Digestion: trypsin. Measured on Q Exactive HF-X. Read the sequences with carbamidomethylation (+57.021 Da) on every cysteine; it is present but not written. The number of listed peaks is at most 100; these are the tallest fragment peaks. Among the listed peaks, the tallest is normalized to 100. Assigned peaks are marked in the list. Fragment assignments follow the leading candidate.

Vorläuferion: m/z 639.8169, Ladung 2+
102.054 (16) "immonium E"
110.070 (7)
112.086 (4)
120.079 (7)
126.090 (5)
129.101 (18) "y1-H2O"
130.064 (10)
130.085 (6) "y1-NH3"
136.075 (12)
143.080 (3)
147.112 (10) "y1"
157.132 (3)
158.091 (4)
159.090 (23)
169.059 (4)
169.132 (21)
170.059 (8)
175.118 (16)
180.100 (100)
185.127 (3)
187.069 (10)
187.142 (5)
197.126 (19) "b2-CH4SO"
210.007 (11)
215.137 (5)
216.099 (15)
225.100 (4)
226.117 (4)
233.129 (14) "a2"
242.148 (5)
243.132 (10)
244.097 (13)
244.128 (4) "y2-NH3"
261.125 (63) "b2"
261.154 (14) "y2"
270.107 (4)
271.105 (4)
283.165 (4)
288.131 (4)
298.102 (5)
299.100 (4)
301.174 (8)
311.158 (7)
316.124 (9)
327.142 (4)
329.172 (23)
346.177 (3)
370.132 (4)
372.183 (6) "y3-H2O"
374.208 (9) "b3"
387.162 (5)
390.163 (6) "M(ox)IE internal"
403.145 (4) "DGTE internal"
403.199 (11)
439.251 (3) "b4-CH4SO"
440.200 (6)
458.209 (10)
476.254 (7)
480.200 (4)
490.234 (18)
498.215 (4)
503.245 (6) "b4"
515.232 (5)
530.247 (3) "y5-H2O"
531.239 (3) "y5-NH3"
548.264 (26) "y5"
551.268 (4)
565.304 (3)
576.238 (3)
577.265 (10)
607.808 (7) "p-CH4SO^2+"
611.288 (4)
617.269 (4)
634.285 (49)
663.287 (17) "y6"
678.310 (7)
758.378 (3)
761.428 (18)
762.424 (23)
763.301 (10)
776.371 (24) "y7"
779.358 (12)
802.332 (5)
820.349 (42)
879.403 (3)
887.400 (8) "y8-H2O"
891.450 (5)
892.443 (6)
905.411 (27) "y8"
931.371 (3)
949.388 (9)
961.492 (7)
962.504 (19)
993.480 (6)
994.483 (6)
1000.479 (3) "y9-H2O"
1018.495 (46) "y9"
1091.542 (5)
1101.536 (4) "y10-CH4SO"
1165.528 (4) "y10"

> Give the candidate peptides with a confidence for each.
IM(ox)IELDGTENK
Match confidence: 0.90
Competing matches: LM(ox)LELDGTENK, probability 0.05
The I/L forms fit the peaks equally well.

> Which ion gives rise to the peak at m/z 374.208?
m/z 374.208, ion b3, the first 3 residues (IMI), charge 1+.

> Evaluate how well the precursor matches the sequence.
m/z calculated: 639.8159. Resulting error: +1.5 ppm.